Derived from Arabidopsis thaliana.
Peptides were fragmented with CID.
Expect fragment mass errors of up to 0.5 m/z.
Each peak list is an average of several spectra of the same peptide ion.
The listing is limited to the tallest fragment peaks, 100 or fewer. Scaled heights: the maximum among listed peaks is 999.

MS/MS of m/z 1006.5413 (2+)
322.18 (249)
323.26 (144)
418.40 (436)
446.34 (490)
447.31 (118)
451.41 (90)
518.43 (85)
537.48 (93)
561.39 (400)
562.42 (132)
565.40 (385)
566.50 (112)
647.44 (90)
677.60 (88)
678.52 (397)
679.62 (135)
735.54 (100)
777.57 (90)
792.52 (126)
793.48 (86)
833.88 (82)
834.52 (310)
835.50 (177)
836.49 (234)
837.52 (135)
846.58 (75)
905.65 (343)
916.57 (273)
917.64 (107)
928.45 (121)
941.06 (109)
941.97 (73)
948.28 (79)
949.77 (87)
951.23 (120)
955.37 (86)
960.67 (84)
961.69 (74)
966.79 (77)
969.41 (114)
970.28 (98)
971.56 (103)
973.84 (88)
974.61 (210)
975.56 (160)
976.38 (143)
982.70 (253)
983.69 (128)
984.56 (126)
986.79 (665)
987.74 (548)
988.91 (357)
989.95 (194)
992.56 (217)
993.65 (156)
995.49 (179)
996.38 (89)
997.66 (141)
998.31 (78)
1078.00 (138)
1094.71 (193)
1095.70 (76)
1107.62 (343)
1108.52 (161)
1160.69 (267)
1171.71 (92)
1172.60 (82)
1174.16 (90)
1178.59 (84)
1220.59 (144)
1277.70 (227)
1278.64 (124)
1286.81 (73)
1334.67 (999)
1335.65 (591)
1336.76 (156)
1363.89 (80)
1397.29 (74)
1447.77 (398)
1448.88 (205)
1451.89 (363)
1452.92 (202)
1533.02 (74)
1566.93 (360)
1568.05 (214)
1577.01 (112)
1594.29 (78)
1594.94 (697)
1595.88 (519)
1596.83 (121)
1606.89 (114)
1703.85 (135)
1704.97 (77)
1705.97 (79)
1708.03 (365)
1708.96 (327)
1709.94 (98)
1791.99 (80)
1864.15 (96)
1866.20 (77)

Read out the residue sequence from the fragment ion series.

The precursor at m/z 1006.5413 with charge 2+ has a neutral mass of 2011.068 Da.

y ladder, starting at 19.018 for water plus a proton, read from the C-terminus:
y(n) 446.34: +427.32 = an unread stretch
y(n) 561.39: +115.05 = D
y(n) 777.57: +216.18 = tentatively C + L/I, or D + T, or E + S, order unknown
y(n) 834.52: +56.95 = G
y(n) 1107.62: +273.10 = tentatively S + W, order unknown
y(n) 1220.59: +112.97 = L/I
y(n) 1277.70: +57.11 = G
y(n) 1334.67: +56.97 = G
y(n) 1447.77: +113.10 = L/I
y(n) 1594.94: +147.17 = F
Last y ion to whole peptide (MH+): 417.14 = L/I with the terminal +304.21

From a start of one proton (1.007), the b ions read from the N-terminal end:
b1 418.40: +417.39 = L/I with the terminal +304.21
b2 565.40: +147.00 = F
b3 678.52: +113.12 = L/I
b4 735.54: +57.02 = G
b5 792.52: +56.98 = G
b6 905.65: +113.13 = L/I
b7 992.56: +86.91 = S
b(n) 1451.89: +459.33 = an unread stretch
b(n) 1566.93: +115.04 = D
Mass difference, last b ion to MH+ minus H2O: 427.13 = an unread stretch

Between the cleavages of b 992.56 and y 834.52, by the precursor mass: 186.00 = W

Sequence with mass gaps: (itraq8)-LFLGGLSWG<gap 216.18>D<gap 427.32>. Leu and Ile weigh the same, so both are written L.

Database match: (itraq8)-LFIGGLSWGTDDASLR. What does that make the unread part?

216.18: TD, 216.075 by calculation
427.32: ASLR, 427.254 by calculation
Calculated mass 2011.068 Da; observed 2011.068 Da.

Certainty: 0.99
Identified fragments: 446.34 (y4+), 561.39 (y5+), 777.57 (y7+), 834.52 (y8+), 1107.62 (y10+), 1220.59 (y11+), 1277.70 (y12+), 1334.67 (y13+), 1447.77 (y14+), 1594.94 (y15+), 418.40 (b1+), 565.40 (b2+), 678.52 (b3+), 735.54 (b4+), 792.52 (b5+), 905.65 (b6+), 992.56 (b7+), 1451.89 (b11+), 1566.93 (b12+), 974.61 (b7-H2O+), 1160.69 (b8-H2O+), 537.48 (a2+), 997.66 (precursor-H2O++), 447.31 (y4+ M+1), 562.42 (y5+ M+1), 566.50 (b2+ M+1), 679.62 (b3+ M+1), 835.50 (y8+ M+1), 975.56 (b7-H2O+ M+1), 993.65 (b7+ M+1), 1108.52 (y10+ M+1), 1278.64 (y12+ M+1), 1335.65 (y13+ M+1), 1448.88 (y14+ M+1), 1452.92 (b11+ M+1), 1568.05 (b12+ M+1), 1595.88 (y15+ M+1)